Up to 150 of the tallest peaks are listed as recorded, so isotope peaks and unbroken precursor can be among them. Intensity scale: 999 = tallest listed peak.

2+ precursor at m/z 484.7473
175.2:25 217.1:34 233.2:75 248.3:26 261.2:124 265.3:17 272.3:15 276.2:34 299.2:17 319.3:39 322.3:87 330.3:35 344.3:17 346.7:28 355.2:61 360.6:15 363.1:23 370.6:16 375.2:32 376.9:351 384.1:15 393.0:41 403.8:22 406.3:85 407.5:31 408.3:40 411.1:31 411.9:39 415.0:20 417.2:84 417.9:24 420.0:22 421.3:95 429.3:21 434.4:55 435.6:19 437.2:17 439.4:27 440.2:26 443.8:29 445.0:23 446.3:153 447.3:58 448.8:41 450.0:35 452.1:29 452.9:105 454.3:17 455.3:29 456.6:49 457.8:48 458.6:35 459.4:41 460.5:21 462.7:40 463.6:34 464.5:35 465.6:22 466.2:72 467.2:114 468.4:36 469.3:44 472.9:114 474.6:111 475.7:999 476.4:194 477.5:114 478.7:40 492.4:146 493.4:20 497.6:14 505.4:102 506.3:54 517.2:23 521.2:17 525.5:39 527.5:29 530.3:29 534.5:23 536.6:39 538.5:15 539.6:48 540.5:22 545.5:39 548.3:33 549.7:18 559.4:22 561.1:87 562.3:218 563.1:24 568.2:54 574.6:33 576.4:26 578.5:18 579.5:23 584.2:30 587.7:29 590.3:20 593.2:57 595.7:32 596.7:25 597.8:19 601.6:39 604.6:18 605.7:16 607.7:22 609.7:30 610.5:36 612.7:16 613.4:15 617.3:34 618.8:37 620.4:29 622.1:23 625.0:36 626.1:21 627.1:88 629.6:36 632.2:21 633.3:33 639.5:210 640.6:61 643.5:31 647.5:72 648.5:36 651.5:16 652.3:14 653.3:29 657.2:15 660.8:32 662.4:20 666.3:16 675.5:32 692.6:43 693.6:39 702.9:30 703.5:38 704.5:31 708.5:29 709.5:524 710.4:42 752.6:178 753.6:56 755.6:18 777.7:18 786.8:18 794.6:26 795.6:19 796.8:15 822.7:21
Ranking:
1. TDIM[Oxidation]AVFR [0.99]
Formula: C42H69N11O13S; Error: +0.4 ppm; Bonds covered: 6 of 7; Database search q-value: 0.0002; Precursor neutral mass: 967.480 Da; Order taken from the database: T1-D2
Labelled peaks:
- y2, 322.3
- y3, 421.3
- y4, 492.4
- y5, 639.5
- y6, 752.6
- y6 2+, 376.9
- b3, 330.3
- b5, 548.3
- b6, 647.5
- b7, 794.6
- parent-H2O 2+, 475.7
- y4 isotope, 493.4
- y5 isotope, 640.6
- b6 isotope, 648.5
- y6 isotope, 753.6

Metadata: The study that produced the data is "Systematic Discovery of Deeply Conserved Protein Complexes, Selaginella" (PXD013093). Material from Selaginella moellendorffii was analysed. Experimental condition: run type: fraction series; material: green tissue; extract: native protein extract, size exclusion chromatography; fraction: SEC fraction 12. Protease: trypsin. The mass spectrometer was Orbitrap Fusion Lumos. The fragment scans are low resolution (about ±0.5 m/z).